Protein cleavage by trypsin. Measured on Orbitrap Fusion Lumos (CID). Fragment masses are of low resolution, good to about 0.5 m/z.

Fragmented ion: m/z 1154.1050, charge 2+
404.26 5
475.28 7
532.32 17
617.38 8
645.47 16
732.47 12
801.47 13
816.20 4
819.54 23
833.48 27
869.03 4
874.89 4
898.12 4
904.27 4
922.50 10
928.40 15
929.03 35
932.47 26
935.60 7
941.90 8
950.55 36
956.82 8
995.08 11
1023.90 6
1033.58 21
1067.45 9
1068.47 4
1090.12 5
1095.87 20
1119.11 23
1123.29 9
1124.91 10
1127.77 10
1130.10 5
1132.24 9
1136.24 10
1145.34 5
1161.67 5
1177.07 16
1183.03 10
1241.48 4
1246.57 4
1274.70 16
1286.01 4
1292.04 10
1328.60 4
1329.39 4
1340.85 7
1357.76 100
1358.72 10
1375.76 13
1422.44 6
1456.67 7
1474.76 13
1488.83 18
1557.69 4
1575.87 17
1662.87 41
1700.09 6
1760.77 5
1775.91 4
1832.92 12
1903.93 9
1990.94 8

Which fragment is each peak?
833.48 y7, 1033.58 y9, 1357.76 y12, 1488.83 y13, 1575.87 y14, 1662.87 y15, 1775.91 y16, 1832.92 y17, 1903.93 y18, 1990.94 y19, 404.26 b2, 475.28 b3, 532.32 b4, 645.47 b5, 732.47 b6, 819.54 b7, 950.55 b8, 1161.67 b10, 1274.70 b11, 1375.76 b12, 1474.76 b13, 1340.85 y12-NH3, 1557.69 y14-H2O, 801.47 b7-H2O, 1456.67 b13-H2O, 617.38 a5, 922.50 a8, 932.47 b8-H2O or y8, 1145.34 prec-H2O++

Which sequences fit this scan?
#1 [+229.1629]-SSAGISSMPNITVGTQVC[+57.0215]LR (confidence 99%)

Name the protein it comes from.
E3 ubiquitin-protein ligase UBR5 (UBR5, O95071), residues 518 to 537.

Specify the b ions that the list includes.
b2, b3, b4, b5, b6, b7, b8, b10, b11, b12 and b13.

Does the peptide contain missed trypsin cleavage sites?
None were missed.